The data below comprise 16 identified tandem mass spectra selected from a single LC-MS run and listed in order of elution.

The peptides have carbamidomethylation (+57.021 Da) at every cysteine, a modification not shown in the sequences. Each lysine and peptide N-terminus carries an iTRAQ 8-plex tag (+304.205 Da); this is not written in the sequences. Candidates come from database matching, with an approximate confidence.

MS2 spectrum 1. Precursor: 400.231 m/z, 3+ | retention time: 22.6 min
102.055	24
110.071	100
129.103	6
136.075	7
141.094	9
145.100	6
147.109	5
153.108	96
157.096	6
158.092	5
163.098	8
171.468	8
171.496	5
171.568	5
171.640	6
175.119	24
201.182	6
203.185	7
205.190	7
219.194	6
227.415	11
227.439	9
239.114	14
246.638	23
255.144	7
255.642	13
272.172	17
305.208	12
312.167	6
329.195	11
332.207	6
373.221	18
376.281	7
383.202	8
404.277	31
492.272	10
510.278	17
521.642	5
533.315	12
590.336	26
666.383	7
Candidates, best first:
  VEGVHTPR: confident, 99%
Chemical formula: C45[13C]7H87N16[15N]O15
Identified fragments: {"y1 +R": 175.119, "y2 +P": 272.172, "y3 +T": 373.221, "y4 +H": 510.278, "y4++": 255.642, "b1 +V": 404.277, "b2 +E": 533.315, "b3 +G": 590.336, "y1-NH3": 158.092, "y2-NH3": 255.144, "y4-H2O": 492.272, "y4-H2O++": 246.638, "a1": 376.281, "internal GV-CO": 129.103, "internal GV": 157.096, "internal HT": 239.114, "Imm-E": 102.055, "Imm-H": 110.071}

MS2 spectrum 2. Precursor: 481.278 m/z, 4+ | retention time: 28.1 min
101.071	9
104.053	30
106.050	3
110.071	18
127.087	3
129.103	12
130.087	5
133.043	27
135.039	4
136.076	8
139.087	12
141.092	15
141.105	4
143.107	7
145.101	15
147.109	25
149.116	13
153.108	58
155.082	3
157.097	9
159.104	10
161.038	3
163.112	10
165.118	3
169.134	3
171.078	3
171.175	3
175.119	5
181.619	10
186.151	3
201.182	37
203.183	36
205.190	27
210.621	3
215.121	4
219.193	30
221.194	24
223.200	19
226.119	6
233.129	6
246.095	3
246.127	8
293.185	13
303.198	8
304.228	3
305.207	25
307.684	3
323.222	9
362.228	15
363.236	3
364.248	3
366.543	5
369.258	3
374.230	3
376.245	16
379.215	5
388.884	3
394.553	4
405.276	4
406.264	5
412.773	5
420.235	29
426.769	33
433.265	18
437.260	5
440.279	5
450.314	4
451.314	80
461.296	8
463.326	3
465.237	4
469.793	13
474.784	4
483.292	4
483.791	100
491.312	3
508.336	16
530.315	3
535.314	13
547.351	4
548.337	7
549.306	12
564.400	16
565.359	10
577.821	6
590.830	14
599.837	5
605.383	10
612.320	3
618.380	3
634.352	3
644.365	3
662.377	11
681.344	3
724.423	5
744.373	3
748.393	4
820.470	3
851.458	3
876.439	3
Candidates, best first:
  DKNMTCIK: confident, 99%
Chemical formula: C61[13C]21H144N21[15N]3O23S2
Identified fragments: {"y1 +K": 451.314, "y2 +I": 564.400, "y3 +C": 724.423, "b1 +D": 420.235, "b2++ +K": 426.769, "b3++ +N": 483.791, "b4++ +M": 549.306, "b5++ +T": 599.837, "b3-H2O++": 474.784, "b5-H2O++": 590.830, "Imm-M": 104.053, "Imm-C(cam)": 133.043, "whole tag": 305.207}

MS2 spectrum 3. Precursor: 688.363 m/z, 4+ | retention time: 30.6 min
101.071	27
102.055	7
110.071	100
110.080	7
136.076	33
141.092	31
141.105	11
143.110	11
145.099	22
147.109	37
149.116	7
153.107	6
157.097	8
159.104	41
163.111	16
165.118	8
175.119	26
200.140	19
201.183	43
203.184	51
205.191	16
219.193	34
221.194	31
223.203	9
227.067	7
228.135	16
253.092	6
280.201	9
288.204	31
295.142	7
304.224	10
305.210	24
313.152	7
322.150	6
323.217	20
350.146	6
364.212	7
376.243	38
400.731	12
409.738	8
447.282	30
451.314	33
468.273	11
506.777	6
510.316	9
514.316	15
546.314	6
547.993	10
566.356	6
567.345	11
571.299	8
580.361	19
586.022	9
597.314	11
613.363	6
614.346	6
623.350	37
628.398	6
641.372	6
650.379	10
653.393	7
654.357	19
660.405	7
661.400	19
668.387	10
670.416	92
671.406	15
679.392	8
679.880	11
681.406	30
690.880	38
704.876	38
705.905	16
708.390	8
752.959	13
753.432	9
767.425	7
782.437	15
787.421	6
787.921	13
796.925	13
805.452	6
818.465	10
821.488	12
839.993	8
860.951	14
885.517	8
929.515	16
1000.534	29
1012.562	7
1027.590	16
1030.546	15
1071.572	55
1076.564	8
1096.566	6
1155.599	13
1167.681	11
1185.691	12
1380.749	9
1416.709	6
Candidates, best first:
  YEGIRPAPGYPSQPDHTEK: confident, 99%
Chemical formula: C109[13C]14H188N32[15N]2O37
Identified fragments: {"y1 +K": 451.314, "y2 +E": 580.361, "y3 +T": 681.406, "y4 +H": 818.465, "y4++": 409.738, "y6 +PD": 1030.546, "b1 +Y": 468.273, "b2 +E": 597.314, "b4 +GI": 767.425, "b7++ +RPA": 546.314, "b9++ +PG": 623.350, "b10++ +Y": 704.876, "b12++ +PS": 796.925, "b13++ +Q": 860.951, "y4-H2O++": 400.731, "y6-H2O++": 506.777, "y7-NH3++": 571.299, "b9-H2O++": 614.346, "b12-H2O++": 787.921, "internal PSQ-H2O": 295.142, "internal PSQ": 313.152, "internal PDH": 350.146, "Imm-Q": 101.071, "Imm-E": 102.055, "Imm-H": 110.071, "Imm-Y": 136.076, "whole tag": 305.210}

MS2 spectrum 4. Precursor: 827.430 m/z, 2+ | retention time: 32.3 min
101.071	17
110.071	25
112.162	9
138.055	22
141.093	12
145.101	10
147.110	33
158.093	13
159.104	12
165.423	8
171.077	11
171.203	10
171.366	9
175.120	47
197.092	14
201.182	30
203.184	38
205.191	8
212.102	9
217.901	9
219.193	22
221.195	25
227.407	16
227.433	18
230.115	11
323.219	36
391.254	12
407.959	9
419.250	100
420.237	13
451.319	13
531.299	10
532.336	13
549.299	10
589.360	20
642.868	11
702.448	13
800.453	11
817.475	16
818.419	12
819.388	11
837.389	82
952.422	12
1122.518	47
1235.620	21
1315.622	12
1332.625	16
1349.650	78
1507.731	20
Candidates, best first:
  NIGLDCQSVTSR: confident, 99%
Chemical formula: C60[13C]7H116N21[15N]O24S
Identified fragments: {"y1 +R": 175.120, "y5": 549.299, "y7 +CQ": 837.389, "y8 +D": 952.422, "y10 +GL": 1122.518, "y11 +I": 1235.620, "b1 +N": 419.250, "b2 +I": 532.336, "b3 +G": 589.360, "b4 +L": 702.448, "b5 +D": 817.475, "y1-NH3": 158.093, "y5-H2O": 531.299, "y7-H2O": 819.388, "b5-NH3": 800.453, "a1": 391.254, "prec-H2O++": 818.419, "Imm-Q": 101.071}

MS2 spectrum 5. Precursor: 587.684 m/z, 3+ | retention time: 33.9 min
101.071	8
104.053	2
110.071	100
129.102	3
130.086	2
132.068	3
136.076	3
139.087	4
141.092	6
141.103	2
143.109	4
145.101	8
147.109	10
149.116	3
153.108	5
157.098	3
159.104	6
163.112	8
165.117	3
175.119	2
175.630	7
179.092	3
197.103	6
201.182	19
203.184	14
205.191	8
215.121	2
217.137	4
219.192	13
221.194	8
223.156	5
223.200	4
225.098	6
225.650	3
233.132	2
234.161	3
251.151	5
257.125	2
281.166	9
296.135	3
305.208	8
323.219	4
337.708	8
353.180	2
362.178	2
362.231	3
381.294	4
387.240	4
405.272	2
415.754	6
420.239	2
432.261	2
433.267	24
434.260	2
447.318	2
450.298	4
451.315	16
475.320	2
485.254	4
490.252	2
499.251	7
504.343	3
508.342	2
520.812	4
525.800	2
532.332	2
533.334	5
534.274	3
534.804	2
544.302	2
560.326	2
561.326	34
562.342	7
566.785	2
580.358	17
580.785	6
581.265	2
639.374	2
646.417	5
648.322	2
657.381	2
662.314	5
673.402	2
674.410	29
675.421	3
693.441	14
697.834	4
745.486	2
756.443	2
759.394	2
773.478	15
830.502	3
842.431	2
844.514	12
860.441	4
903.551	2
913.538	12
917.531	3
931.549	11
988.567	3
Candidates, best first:
  QQLVASHLEK: confident, 99%
Chemical formula: C64[13C]14H133N21[15N]2O22
Identified fragments: {"y1 +K": 451.315, "y2 +E": 580.358, "y3 +L": 693.441, "y4 +H": 830.502, "y4++": 415.754, "y5 +S": 917.531, "y6 +A": 988.567, "b1 +Q": 433.267, "b2 +Q": 561.326, "b3 +L": 674.410, "b4 +V": 773.478, "b5 +A": 844.514, "b6 +S": 931.549, "b7++ +H": 534.804, "y2-H2O": 562.342, "b2-NH3": 544.302, "b3-NH3": 657.381, "b6-H2O": 913.538, "b7-H2O++": 525.800, "a1": 405.272, "a2": 533.334, "a3": 646.417, "a4": 745.486, "a6": 903.551, "internal SH-CO": 197.103, "internal HL-CO": 223.156, "internal SH": 225.098, "internal HL": 251.151, "internal ASH": 296.135, "Imm-Q": 101.071, "Imm-H": 110.071, "whole tag": 305.208}

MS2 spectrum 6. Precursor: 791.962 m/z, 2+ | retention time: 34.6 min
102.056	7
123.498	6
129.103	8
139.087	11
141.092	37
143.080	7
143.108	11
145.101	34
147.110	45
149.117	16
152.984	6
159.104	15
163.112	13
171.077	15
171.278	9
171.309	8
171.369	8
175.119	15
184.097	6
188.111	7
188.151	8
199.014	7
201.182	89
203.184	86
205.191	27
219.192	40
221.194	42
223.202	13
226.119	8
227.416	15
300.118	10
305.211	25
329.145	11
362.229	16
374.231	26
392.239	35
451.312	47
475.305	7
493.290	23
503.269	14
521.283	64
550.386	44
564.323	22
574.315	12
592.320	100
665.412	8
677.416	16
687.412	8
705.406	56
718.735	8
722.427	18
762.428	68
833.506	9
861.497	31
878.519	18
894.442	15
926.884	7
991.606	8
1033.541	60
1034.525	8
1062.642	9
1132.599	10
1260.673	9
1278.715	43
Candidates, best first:
  SEALGVGDVK: confident, 99%
Chemical formula: C55[13C]14H119N17[15N]2O22
Identified fragments: {"y1 +K": 451.312, "y2 +V": 550.386, "y3 +D": 665.412, "y4 +G": 722.427, "y6 +GV": 878.519, "y7 +L": 991.606, "y8 +A": 1062.642, "b1 +S": 392.239, "b2 +E": 521.283, "b3 +A": 592.320, "b4 +L": 705.406, "b5 +G": 762.428, "b6 +V": 861.497, "b8 +GD": 1033.541, "b9 +V": 1132.599, "b2-H2O": 503.269, "b3-H2O": 574.315, "a2": 493.290, "a3": 564.323, "internal GVGD": 329.145, "Imm-E": 102.056, "whole tag": 305.211}

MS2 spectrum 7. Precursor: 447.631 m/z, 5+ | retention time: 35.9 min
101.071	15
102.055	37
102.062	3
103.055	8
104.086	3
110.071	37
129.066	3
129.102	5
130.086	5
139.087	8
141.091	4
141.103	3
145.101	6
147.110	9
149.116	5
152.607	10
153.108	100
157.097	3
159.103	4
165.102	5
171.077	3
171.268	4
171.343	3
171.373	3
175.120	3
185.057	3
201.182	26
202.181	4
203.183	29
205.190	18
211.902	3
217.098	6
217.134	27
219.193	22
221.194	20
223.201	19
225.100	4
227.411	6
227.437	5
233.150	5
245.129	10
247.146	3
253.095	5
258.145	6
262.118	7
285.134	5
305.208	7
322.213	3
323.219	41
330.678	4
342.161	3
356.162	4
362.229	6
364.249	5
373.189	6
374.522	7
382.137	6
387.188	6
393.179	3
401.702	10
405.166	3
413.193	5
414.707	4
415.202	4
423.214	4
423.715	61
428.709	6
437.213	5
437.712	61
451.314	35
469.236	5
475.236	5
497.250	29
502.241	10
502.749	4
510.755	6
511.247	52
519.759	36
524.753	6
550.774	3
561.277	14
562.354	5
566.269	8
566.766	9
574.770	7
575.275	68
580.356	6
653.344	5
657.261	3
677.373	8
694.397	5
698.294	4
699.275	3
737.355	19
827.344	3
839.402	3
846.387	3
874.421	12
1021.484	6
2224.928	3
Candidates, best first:
  TSEDHFQPFFNEK: confident, 99%
Chemical formula: C88[13C]14H148N24[15N]2O30
Identified fragments: {"y1 +K": 451.314, "y2 +E": 580.356, "y3 +N": 694.397, "b4": 737.355, "b5 +H": 874.421, "b5++": 437.712, "b6 +F": 1021.484, "b6++": 511.247, "b7++ +Q": 575.275, "y2-H2O": 562.354, "y3-NH3": 677.373, "b5-H2O++": 428.709, "b6-H2O++": 502.241, "b7-H2O++": 566.269, "b7-NH3++": 566.766, "internal HFQ": 413.193, "Imm-Q": 101.071, "Imm-E": 102.055, "Imm-H": 110.071, "whole tag": 305.208}

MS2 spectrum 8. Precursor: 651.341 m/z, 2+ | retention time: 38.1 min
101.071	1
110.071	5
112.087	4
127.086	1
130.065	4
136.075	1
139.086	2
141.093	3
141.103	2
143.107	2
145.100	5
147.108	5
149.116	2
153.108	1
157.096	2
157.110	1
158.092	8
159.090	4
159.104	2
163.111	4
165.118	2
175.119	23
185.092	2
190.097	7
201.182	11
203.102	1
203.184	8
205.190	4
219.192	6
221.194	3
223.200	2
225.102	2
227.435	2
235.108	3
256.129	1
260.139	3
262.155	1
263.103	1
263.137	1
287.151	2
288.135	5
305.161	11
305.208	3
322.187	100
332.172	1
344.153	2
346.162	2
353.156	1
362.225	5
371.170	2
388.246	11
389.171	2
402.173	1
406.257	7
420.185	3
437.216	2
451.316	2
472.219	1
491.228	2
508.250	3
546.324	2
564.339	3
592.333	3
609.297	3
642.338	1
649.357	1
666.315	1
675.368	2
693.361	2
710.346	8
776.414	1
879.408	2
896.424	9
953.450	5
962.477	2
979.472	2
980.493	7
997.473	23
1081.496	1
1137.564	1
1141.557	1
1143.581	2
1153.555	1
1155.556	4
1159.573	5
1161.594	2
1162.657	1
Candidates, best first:
  TWTTADFR: confident, 99%
Chemical formula: C52[13C]7H88N15[15N]O17
Identified fragments: {"y1 +R": 175.119, "y2 +F": 322.187, "y3 +D": 437.216, "y4 +A": 508.250, "y5 +T": 609.297, "y6 +T": 710.346, "y7 +W": 896.424, "b1 +T": 406.257, "b2 +W": 592.333, "b6": 980.493, "y1-H2O": 157.110, "y1-NH3": 158.092, "y2-NH3": 305.161, "y3-NH3": 420.185, "y4-NH3": 491.228, "y7-NH3": 879.408, "b3-H2O": 675.368, "b4-H2O": 776.414, "b6-H2O": 962.477, "a2": 564.339, "prec-H2O++": 642.338, "internal TT-H2O": 185.092, "internal TT": 203.102, "internal DF-CO": 235.108, "internal WT-CO": 260.139, "internal DF": 263.103, "internal WT": 288.135, "Imm-R-NH3": 112.087, "Imm-W": 159.090}

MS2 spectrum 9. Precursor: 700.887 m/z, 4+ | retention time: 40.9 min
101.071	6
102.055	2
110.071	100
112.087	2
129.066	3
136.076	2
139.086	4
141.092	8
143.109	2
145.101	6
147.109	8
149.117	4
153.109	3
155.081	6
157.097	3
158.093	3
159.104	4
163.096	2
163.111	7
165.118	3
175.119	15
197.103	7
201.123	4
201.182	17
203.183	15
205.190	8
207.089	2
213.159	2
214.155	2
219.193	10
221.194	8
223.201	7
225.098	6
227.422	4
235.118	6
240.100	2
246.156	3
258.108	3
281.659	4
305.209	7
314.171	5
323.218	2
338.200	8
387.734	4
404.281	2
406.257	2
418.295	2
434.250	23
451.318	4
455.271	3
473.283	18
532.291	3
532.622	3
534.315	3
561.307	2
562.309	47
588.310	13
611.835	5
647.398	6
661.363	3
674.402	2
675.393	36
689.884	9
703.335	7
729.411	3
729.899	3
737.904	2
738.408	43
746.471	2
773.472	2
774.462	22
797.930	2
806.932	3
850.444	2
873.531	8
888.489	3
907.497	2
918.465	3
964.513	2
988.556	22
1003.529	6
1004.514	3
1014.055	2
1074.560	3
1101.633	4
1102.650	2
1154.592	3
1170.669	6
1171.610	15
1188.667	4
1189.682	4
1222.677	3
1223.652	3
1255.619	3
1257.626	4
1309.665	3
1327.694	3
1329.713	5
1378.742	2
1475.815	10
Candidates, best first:
  EQIVVDLSHPGVSKDDQVAR: confident, 99%
Chemical formula: C107[13C]14H202N34[15N]2O39
Identified fragments: {"y1 +R": 175.119, "y2 +A": 246.156, "y4 +QV": 473.283, "y5 +D": 588.310, "y6 +D": 703.335, "y8 +SK": 1222.677, "y8++": 611.835, "y9++ +V": 661.363, "y10 +G": 1378.742, "y10++": 689.884, "y11 +P": 1475.815, "y11++": 738.408, "y12++ +H": 806.932, "y13++ +S": 850.444, "y15++ +DL": 964.513, "y16++ +V": 1014.055, "y17++++ +V": 532.291, "b1 +E": 434.250, "b2 +Q": 562.309, "b3 +I": 675.393, "b4 +V": 774.462, "b5 +V": 873.531, "b6 +D": 988.556, "b7 +L": 1101.633, "b8 +S": 1188.667, "y1-NH3": 158.093, "y4-H2O": 455.271, "y11-H2O++": 729.411, "y11-NH3++": 729.899, "y12-H2O++": 797.930, "b8-H2O": 1170.669, "a1": 406.257, "a2": 534.315, "a3": 647.398, "a4": 746.471, "internal PG": 155.081, "internal GV": 157.097, "internal SH-CO": 197.103, "internal LS": 201.123, "internal IV": 213.159, "internal SH": 225.098, "internal HP": 235.118, "internal VVD": 314.171, "Imm-Q": 101.071, "Imm-E": 102.055, "Imm-H": 110.071, "Imm-R-NH3": 112.087, "whole tag": 305.209}

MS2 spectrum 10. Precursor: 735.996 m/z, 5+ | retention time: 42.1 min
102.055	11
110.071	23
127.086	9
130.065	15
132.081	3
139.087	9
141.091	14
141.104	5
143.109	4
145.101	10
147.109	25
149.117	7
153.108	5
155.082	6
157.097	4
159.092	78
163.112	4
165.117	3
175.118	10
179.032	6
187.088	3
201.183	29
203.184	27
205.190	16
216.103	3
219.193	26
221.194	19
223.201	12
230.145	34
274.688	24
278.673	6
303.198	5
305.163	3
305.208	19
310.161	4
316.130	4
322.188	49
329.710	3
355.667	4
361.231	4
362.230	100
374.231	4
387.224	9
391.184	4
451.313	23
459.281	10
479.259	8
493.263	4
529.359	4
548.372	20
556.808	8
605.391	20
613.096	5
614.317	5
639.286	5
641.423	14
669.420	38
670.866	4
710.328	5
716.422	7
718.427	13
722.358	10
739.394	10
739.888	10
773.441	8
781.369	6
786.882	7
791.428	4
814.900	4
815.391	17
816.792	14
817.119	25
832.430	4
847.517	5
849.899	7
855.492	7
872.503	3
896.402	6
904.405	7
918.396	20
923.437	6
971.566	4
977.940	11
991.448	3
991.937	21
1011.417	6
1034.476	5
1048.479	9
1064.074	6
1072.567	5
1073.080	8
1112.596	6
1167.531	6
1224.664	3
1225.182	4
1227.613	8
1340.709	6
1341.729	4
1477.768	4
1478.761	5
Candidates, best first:
  GPPLWEEDPGAKDVVHIDNEKDFR: probable, 90%
Chemical formula: C144[13C]21H255N42[15N]3O49
Identified fragments: {"y1 +R": 175.118, "y2 +F": 322.188, "y6": 1112.596, "y6++": 556.808, "y7 +D": 1227.613, "y7++": 614.317, "y8 +I": 1340.709, "y8++": 670.866, "y9 +H": 1477.768, "y9++": 739.394, "y9+++": 493.263, "y16++": 1224.664, "y16+++": 816.792, "b1 +G": 362.230, "b2 +P": 459.281, "b4 +PL": 669.420, "b5 +W": 855.492, "b17++": 1225.182, "b17+++": 817.119, "y2-NH3": 305.163, "a4": 641.423, "internal PGAKD": 773.441, "Imm-E": 102.055, "Imm-H": 110.071, "Imm-W": 159.092, "y9 13C": 1478.761}

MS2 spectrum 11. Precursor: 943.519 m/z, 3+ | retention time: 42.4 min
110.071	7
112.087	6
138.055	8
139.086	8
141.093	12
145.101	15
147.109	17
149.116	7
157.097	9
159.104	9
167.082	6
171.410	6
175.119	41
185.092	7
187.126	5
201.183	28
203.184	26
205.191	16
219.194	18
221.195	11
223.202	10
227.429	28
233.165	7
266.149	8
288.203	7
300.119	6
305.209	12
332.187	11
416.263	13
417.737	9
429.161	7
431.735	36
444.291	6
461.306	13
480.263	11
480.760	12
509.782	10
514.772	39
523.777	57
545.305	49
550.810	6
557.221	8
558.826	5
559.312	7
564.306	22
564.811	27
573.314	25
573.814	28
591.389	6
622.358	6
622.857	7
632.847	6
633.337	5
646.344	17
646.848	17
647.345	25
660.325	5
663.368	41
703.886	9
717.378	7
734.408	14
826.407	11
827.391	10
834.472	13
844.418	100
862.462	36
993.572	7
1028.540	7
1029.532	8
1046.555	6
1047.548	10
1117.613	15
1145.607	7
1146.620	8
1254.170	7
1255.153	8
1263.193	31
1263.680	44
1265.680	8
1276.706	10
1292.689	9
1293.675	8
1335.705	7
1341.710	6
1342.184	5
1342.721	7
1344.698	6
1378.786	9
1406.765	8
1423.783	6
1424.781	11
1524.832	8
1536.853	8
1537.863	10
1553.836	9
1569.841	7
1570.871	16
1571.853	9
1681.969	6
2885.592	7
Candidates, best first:
  RSDAQPSVFLFKPSDEQLR: confident, 99%
Chemical formula: C112[13C]14H202N34[15N]2O37
Identified fragments: {"y1 +R": 175.119, "y2 +L": 288.203, "y3 +Q": 416.263, "y4 +E": 545.305, "y5 +D": 660.325, "y7 +PS": 844.418, "y8 +K": 1276.706, "y9 +F": 1423.783, "y10 +L": 1536.853, "b1 +R": 461.306, "b3 +SD": 663.368, "b3++": 332.187, "b4 +A": 734.408, "b5 +Q": 862.462, "b5++": 431.735, "b6++ +P": 480.263, "b7 +S": 1046.555, "b7++": 523.777, "b8 +V": 1145.607, "b8++": 573.314, "b9 +F": 1292.689, "b9++": 646.848, "y7-H2O": 826.407, "y7-NH3": 827.391, "y9-NH3": 1406.765, "y9-NH3++": 703.886, "b3-NH3": 646.344, "b4-NH3": 717.378, "b7-H2O": 1028.540, "b7-NH3": 1029.532, "b7-H2O++": 514.772, "b8-H2O++": 564.306, "b8-NH3++": 564.811, "a5": 834.472, "internal PS-CO": 157.097, "internal PS-H2O": 167.082, "internal PS": 185.092, "internal PSD": 300.119, "internal PSDE": 429.161, "internal PSDEQ": 557.221, "Imm-R-NH3": 112.087, "b6++ 13C": 480.760, "b8++ 13C": 573.814, "b9++ 13C": 647.345, "b8 13C": 1146.620, "y10 13C": 1537.863}

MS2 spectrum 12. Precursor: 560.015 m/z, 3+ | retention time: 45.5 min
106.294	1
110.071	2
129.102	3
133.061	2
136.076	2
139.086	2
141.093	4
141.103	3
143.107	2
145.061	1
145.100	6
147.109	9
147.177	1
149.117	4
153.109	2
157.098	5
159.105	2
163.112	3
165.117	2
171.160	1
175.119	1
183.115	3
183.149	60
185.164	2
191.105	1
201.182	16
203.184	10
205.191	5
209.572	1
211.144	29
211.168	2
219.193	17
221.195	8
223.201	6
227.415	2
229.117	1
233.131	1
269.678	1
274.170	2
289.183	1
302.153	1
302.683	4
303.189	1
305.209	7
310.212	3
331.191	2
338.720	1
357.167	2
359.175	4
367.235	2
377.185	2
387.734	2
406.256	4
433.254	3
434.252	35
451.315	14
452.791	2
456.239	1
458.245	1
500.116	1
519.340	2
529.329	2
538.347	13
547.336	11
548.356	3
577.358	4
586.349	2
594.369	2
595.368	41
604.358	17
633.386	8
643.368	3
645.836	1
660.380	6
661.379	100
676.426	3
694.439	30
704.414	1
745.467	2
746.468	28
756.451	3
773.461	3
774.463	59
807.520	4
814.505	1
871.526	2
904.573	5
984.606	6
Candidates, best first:
  ELGGIPIVGSK: confident, 99%
Chemical formula: C62[13C]14H132N18[15N]2O21
Identified fragments: {"y1 +K": 451.315, "y2 +S": 538.347, "y2++": 269.678, "y3 +G": 595.368, "y4 +V": 694.439, "y5 +I": 807.520, "y6 +P": 904.573, "y6++": 452.791, "b1 +E": 434.252, "b2 +L": 547.336, "b3 +G": 604.358, "b4 +G": 661.379, "b5 +I": 774.463, "b7 +PI": 984.606, "y3-H2O": 577.358, "y3-H2O++": 289.183, "y4-H2O": 676.426, "y4-H2O++": 338.720, "b2-H2O": 529.329, "b3-H2O": 586.349, "b4-H2O": 643.368, "b5-H2O": 756.451, "a1": 406.256, "a2": 519.340, "a4": 633.386, "a5": 746.468, "internal VG-CO": 129.102, "internal GS": 145.061, "internal VG": 157.098, "internal IP-CO": 183.149, "internal IP": 211.144, "internal PIV": 310.212, "internal PIVG": 367.235, "whole tag": 305.209}

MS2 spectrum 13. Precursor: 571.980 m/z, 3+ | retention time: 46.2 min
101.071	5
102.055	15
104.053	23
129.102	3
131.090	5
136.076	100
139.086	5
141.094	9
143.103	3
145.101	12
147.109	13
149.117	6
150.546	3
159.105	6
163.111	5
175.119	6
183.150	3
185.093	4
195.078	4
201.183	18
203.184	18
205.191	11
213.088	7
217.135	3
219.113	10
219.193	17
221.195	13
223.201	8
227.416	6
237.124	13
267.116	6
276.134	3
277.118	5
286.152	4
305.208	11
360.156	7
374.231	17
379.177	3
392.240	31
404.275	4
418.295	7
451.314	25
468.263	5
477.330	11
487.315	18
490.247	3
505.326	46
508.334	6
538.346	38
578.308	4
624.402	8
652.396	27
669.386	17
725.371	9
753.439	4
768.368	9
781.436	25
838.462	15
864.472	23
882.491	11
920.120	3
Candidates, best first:
  SIFETYMSK: confident, 99%
Chemical formula: C64[13C]14H124N16[15N]2O22S
Identified fragments: {"y1 +K": 451.314, "y2 +S": 538.346, "y3 +M": 669.386, "b1 +S": 392.240, "b2 +I": 505.326, "b3 +F": 652.396, "b4 +E": 781.436, "b5 +T": 882.491, "b2-H2O": 487.315, "b5-H2O": 864.472, "a2": 477.330, "a3": 624.402, "a4": 753.439, "internal FE": 277.118, "Imm-E": 102.055, "Imm-M": 104.053, "Imm-Y": 136.076, "whole tag": 305.208}

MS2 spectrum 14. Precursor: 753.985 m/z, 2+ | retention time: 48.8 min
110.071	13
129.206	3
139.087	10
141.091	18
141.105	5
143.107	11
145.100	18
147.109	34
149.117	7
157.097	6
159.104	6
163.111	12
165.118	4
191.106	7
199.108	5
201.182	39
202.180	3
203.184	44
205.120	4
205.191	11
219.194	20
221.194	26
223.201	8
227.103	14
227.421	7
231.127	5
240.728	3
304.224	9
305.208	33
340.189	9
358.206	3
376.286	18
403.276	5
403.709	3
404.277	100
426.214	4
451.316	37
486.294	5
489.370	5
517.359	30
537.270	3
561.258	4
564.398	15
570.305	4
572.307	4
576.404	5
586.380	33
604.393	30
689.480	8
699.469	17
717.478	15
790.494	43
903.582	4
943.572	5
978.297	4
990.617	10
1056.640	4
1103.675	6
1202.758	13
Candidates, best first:
  VISLPELK: confident, 99%
Chemical formula: C56[13C]14H123N15[15N]2O18
Identified fragments: {"y1 +K": 451.316, "y2 +L": 564.398, "y4 +PE": 790.494, "y5 +L": 903.582, "y6 +S": 990.617, "b1 +V": 404.277, "b2 +I": 517.359, "b3 +S": 604.393, "b4 +L": 717.478, "b6 +PE": 943.572, "b3-H2O": 586.380, "b4-H2O": 699.469, "a1": 376.286, "a2": 489.370, "a3": 576.404, "a4": 689.480, "internal PE-CO": 199.108, "internal PE": 227.103}

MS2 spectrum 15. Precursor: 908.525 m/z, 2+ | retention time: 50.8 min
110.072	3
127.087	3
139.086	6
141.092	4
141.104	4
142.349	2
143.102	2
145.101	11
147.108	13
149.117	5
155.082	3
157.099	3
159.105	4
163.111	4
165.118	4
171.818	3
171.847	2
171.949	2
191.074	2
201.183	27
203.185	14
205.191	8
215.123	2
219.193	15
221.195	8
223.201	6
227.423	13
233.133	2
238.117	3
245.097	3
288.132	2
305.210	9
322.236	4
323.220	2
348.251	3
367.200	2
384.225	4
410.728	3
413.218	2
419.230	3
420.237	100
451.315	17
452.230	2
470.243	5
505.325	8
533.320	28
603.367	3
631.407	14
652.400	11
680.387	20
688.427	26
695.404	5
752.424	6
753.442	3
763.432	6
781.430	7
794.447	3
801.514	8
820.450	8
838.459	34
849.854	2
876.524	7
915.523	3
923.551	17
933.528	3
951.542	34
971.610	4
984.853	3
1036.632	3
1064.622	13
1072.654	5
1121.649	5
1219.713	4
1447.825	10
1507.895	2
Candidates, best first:
  DIFTGLIGPM[+15.9949]K: confident, 99%
Chemical formula: C69[13C]14H138N18[15N]2O22S
Identified fragments: {"y1 +K": 451.315, "y3 +PM[+15.9949]": 695.404, "y4 +G": 752.424, "b1 +D": 420.237, "b2 +I": 533.320, "b3 +F": 680.387, "b4 +T": 781.430, "b5 +G": 838.459, "b6 +L": 951.542, "b7 +I": 1064.622, "b8 +G": 1121.649, "y3-CH4SO": 631.407, "y4-CH4SO": 688.427, "y5-CH4SO": 801.514, "y7-CH4SO": 971.610, "y8-CH4SO": 1072.654, "b4-H2O": 763.432, "b5-H2O": 820.450, "b6-H2O": 933.528, "a2": 505.325, "a4": 753.442, "a6": 923.551, "a7": 1036.632, "prec-CH4SO++": 876.524, "internal GP-CO": 127.087, "internal GP": 155.082, "whole tag": 305.210}

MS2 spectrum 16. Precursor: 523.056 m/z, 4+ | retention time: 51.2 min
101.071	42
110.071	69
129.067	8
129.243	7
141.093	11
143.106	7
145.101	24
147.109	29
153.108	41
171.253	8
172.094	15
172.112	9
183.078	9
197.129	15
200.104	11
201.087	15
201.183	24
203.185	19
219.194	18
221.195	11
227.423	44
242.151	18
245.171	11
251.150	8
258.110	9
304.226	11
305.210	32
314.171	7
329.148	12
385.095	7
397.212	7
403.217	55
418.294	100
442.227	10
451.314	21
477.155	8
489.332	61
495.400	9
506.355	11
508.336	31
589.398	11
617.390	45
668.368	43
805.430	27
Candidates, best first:
  IAQLQEALLHCGK: confident, 99%
Chemical formula: C78[13C]14H157N25[15N]2O25S
Identified fragments: {"y1 +K": 451.314, "y2 +G": 508.336, "y3 +C": 668.368, "y4 +H": 805.430, "y4++": 403.217, "b1 +I": 418.294, "b2 +A": 489.332, "b3 +Q": 617.390, "a3": 589.398, "internal AQ": 200.104, "internal EA": 201.087, "internal QL": 242.151, "internal LH": 251.150, "internal QE": 258.110, "internal EAL": 314.171, "internal LQEA": 442.227, "Imm-Q": 101.071, "Imm-H": 110.071, "whole tag": 305.210}

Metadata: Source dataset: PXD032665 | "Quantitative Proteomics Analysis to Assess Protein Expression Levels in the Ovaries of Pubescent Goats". Organism: Capra hircus. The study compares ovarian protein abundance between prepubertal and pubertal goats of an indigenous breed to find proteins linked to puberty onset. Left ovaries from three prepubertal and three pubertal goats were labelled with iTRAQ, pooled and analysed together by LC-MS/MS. Sample details: strain: Anhui white goat; material: ovary; itraq mix: prepubertal and pubertal ovaries. Digestion protease: trypsin. MS instrument: Q Exactive HF.